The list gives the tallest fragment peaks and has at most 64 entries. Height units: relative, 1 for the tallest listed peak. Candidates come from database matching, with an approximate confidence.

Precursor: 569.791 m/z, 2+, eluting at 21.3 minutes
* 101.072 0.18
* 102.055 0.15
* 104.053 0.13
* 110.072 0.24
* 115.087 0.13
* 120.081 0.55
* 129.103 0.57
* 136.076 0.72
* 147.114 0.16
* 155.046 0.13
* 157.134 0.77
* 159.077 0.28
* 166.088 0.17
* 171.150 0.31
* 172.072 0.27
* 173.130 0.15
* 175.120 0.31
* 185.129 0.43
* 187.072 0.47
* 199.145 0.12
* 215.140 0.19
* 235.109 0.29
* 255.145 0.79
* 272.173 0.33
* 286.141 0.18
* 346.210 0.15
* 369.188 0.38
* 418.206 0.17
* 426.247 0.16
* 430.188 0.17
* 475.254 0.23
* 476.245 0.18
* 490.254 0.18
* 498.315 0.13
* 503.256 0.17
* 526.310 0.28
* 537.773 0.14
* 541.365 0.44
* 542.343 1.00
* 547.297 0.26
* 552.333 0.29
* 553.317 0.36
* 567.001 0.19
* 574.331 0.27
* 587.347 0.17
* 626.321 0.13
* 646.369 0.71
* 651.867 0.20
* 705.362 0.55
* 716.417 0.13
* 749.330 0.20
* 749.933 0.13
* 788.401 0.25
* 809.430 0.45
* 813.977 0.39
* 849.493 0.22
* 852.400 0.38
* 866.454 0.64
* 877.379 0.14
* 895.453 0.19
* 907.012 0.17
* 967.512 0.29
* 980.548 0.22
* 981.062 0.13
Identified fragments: 166.088 (y1+ +F), 547.297 (y4+ +RPQ), 646.369 (y5+ +V), 809.430 (y6+ +Y), 866.454 (y7+ +G), 967.512 (y8+ +T), 172.072 (b2+ +GN), 475.254 (y8-H2O++), 155.046 (b2-NH3+), 101.072 (imm. Q), 120.081 (imm. F), 136.076 (imm. Y)
Ranking:
- GNTGYVRPQF, probability 99%
PTMs: none | Elemental formula: C51H75N15O15 | Explained intensity: 24% | Specificity: one end was not made by the enzyme | Stretches of unproven order: G1-N2, R7-Q9

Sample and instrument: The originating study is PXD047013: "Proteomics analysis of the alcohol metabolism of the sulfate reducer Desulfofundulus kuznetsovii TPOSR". Sample origin: Desulfofundulus sp. TPOSR. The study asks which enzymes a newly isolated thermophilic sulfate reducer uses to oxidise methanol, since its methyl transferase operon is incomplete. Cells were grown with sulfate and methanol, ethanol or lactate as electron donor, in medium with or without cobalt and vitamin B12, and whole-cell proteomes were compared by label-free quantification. Conditions of this sample: strain: TPOSR (DSM 110707); genome: GCF_011393055.1; material: cells; treatment: lactate (20 mM) as electron donor; time: mid-exponential phase. Proteolytic enzyme: trypsin. MS instrument: Orbitrap Exploris 480 | fragmentation: HCD.